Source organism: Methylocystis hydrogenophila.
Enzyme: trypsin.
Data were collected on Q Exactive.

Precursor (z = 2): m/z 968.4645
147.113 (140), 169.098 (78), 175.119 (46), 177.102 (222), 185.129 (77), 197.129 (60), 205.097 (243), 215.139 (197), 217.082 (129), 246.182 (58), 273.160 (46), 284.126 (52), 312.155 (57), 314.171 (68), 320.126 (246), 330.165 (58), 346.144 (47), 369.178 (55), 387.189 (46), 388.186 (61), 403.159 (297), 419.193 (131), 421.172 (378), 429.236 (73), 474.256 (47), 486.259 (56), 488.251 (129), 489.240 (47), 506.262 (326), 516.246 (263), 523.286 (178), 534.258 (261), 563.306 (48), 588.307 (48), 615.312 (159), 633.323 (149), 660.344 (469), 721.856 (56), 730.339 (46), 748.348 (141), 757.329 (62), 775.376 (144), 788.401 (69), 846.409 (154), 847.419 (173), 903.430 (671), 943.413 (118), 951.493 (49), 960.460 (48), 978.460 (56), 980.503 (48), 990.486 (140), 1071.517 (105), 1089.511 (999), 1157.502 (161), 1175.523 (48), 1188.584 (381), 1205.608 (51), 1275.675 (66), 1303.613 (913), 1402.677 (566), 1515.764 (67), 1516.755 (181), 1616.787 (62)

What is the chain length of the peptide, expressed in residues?
18 residues.

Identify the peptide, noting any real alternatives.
{"GFDTLVDVWGADHGGYVK": "99%"}

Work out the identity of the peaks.
147.113 = y1+ | 246.182 = y2+ | 523.286 = y5+ | 660.344 = y6+ | 775.376 = y7+ | 846.409 = y8+ | 903.430 = y9+ | 1089.511 = y10+ | 1188.584 = y11+ | 1303.613 = y12+ | 1402.677 = y13+ | 1515.764 = y14+ | 1616.787 = y15+ | 205.097 = b2+ | 320.126 = b3+ | 421.172 = b4+ | 534.258 = b5+ | 633.323 = b6+ | 748.348 = b7+ | 847.419 = b8+ | 506.262 = y5-NH3+ | 1071.517 = y10-H2O+ | 403.159 = b4-H2O+ | 516.246 = b5-H2O+ | 615.312 = b6-H2O+ | 730.339 = b7-H2O+ | 177.102 = a2+ | 197.129 = TL-H2O internal | 215.139 = TL internal | 217.082 = DT internal | 312.155 = DTL-H2O internal | 314.171 = VDV internal | 330.165 = DTL internal | 429.236 = DTLV internal